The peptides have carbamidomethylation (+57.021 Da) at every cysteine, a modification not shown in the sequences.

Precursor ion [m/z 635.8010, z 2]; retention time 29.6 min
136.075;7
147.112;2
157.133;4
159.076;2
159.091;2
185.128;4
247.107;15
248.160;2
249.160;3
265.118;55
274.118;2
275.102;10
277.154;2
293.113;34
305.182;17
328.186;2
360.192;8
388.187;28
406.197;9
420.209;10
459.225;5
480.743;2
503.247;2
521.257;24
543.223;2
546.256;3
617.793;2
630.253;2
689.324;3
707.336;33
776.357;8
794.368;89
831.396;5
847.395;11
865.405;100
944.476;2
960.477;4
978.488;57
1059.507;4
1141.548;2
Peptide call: EYLASWTDGTK
Reliability: very strong, 99%
Chemical formula: C57H83N13O20
Precursor mass error: -0.2 ppm
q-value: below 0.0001
Organism: Ferrimicrobium acidiphilum
Stretches of unproven order: none
Peaks accounted for: y1 = 147.11 | y2 = 248.16 | y3 = 305.18 | y4 = 420.21 | y5 = 521.26 | y6 = 707.34 | y7 = 794.37 | y8 = 865.41 | y9 = 978.49 | y10 = 1141.55 | b2 = 293.11 | b3 = 406.20 | y5-H2O = 503.25 | y6-H2O = 689.32 | y7-H2O = 776.36 | y8-H2O = 847.40 | y9-H2O = 960.48 | y9-H2O(2+) = 480.74 | b2-H2O = 275.10 | b3-H2O = 388.19 | b4-H2O = 459.23 | b5-H2O = 546.26 | a2 = 265.12 | internal LA-CO = 157.13 | internal AS = 159.08 | internal LA = 185.13 | internal YL-CO = 249.16 | internal SW = 274.12 | internal YL = 277.15 | Y immonium = 136.08 | W immonium = 159.09

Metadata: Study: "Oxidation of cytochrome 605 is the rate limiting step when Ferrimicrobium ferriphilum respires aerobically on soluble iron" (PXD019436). The analysed material came from Ferrimicrobium acidiphilum DSM 19497. Sample conditions: strain: DSM 19497; material: cells. Proteins were digested with trypsin. The fragmentation method was HCD, and the measurements were made on Orbitrap Fusion.